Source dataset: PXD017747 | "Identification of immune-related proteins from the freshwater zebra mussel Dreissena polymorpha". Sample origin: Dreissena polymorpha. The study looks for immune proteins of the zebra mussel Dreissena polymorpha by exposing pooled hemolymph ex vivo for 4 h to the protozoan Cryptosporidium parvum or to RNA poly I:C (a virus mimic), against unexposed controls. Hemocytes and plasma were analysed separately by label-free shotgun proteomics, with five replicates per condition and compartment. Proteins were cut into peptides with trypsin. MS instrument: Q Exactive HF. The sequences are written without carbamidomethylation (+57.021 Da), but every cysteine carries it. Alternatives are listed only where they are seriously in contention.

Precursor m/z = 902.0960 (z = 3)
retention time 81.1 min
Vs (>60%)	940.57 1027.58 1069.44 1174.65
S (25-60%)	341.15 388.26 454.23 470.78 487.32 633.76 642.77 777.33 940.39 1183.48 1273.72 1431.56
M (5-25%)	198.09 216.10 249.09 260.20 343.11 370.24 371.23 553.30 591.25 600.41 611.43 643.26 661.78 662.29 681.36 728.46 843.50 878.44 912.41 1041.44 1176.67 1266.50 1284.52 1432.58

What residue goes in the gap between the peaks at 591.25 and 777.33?
The gap amounts to 186.08; the matching residue is tryptophan (W) at residue mass 186.08.

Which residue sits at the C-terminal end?
Lysine (K).

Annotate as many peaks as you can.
[(260.20, "y2 +LK"), (388.26, "y3 +Q"), (487.32, "y4 +V"), (600.41, "y5 +L"), (728.46, "y6 +Q"), (843.50, "y7 +D"), (470.78, "y8++ +P"), (1027.58, "y9 +S"), (1174.65, "y10 +F"), (1273.72, "y11 +V"), (591.25, "b5"), (777.33, "b6 +W"), (940.39, "b7 +Y"), (1069.44, "b8 +E"), (1183.48, "b9 +N"), (1284.52, "b10 +T"), (642.77, "b10++"), (1431.56, "b11 +M[+15.9949]"), (370.24, "y3-H2O"), (371.23, "y3-NH3"), (1266.50, "b10-H2O"), (633.76, "b10-H2O++"), (1041.44, "a8"), (198.09, "NT-H2O internal"), (216.10, "NT internal"), (249.09, "TM[+15.9949] internal"), (341.15, "PDQ internal"), (454.23, "PDQL internal"), (553.30, "PDQLV internal"), (681.36, "PDQLVQ internal")]

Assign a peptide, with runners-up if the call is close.
1. DGDRFWYENTM[+15.9949]VFSPDQLVQLK [99%]

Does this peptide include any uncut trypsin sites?
The chain stayed uncut after R4, which makes 1.

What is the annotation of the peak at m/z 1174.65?
For m/z 1174.65, the assignment is y10: the last 10 residues (FSPDQLVQLK), charge 1+.

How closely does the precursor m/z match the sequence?
We calculate m/z 902.0952, so the error is +0.8 ppm.